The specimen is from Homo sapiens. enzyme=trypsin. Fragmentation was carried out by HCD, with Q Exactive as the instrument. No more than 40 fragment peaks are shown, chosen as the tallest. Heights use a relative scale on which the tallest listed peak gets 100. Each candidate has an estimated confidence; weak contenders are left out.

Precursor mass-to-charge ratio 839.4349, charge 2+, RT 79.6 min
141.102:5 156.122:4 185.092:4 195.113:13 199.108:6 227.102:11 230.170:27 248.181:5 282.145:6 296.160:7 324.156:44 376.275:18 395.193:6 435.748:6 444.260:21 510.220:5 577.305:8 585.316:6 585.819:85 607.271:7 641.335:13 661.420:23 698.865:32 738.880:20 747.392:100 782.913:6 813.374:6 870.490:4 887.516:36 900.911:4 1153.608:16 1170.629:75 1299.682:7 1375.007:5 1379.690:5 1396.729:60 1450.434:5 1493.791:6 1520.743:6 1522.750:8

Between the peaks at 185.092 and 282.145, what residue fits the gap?
The residue mass of proline (P) is 97.053, which matches the gap of 97.053.

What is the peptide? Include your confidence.
[+42.0106]-AAPPEPGEPEERK[+229.1629]
Assignment confidence: 0.99

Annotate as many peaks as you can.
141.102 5 unassigned
156.122 4 unassigned
185.092 4 b2
195.113 13 int PP
199.108 6 int PE-CO
227.102 11 int PE
230.170 27 tag ion
248.181 5 unassigned
282.145 6 b3
296.160 7 unassigned
324.156 44 int PPE
376.275 18 y1
395.193 6 int APPE
435.748 6 unassigned
444.260 21 unassigned
510.220 5 int PEPGE
577.305 8 y8-NH3++
585.316 6 unassigned
585.819 85 y8++
607.271 7 int PPEPGE
641.335 13 y9-H2O++
661.420 23 y3
698.865 32 y10++
738.880 20 y11-NH3++
747.392 100 y11++
782.913 6 y12++
813.374 6 unassigned
870.490 4 y5-NH3
887.516 36 y5
900.911 4 unassigned
1153.608 16 y8-NH3
1170.629 75 y8
1299.682 7 y9
1375.007 5 unassigned
1379.690 5 y10-NH3
1396.729 60 y10
1450.434 5 unassigned
1493.791 6 y11
1520.743 6 unassigned
1522.750 8 unassigned

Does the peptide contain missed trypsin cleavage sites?
1 left uncut: after R12.

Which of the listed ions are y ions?
y1, y3, y5, y8, y9, y10, y11 and y12.

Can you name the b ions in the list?
b2 and b3.